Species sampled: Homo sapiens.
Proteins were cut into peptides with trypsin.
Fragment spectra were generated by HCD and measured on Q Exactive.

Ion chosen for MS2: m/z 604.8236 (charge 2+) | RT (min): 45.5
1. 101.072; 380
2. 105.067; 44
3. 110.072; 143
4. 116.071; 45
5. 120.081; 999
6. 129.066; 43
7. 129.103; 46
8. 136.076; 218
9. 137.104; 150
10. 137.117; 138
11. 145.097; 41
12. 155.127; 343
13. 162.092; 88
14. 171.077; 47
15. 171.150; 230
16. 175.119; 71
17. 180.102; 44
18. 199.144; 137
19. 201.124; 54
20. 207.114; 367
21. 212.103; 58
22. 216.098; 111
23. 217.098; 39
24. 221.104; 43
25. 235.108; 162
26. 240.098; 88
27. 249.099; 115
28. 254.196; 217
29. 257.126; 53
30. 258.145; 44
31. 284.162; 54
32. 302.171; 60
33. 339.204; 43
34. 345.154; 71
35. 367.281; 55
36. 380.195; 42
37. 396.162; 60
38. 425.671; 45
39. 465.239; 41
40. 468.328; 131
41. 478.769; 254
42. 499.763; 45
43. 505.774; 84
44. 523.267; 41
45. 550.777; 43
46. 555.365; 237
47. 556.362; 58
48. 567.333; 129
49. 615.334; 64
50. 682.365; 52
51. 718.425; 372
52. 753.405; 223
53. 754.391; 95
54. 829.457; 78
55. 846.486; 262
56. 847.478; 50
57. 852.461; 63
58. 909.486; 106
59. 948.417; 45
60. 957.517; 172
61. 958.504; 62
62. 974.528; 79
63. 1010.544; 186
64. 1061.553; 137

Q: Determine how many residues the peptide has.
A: Its length is 10 residues.

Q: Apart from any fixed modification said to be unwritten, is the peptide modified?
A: Yes, the following: a heavy SILAC label on K10.

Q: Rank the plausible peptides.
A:
1. FSQQYSTIVK(+8.01), very strong

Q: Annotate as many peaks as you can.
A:
m/z 155.127: y1+
m/z 254.196: y2+
m/z 367.281: y3+
m/z 468.328: y4+
m/z 555.365: y5+
m/z 718.425: y6+
m/z 846.486: y7+
m/z 235.108: b2+
m/z 137.117: y1-H2O+
m/z 829.457: y7-NH3+
m/z 957.517: y8-NH3+
m/z 478.769: y8-H2O++
m/z 217.098: b2-H2O+
m/z 345.154: b3-H2O+
m/z 207.114: a2+
m/z 216.098: int SQ
m/z 257.126: int QQ
m/z 284.162: int STI-H2O
m/z 302.171: int STI
m/z 465.239: int YSTI
m/z 101.072: imm. Q
m/z 120.081: imm. F
m/z 136.076: imm. Y

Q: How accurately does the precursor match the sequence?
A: Theoretical m/z 604.8237; mass error -0.2 ppm.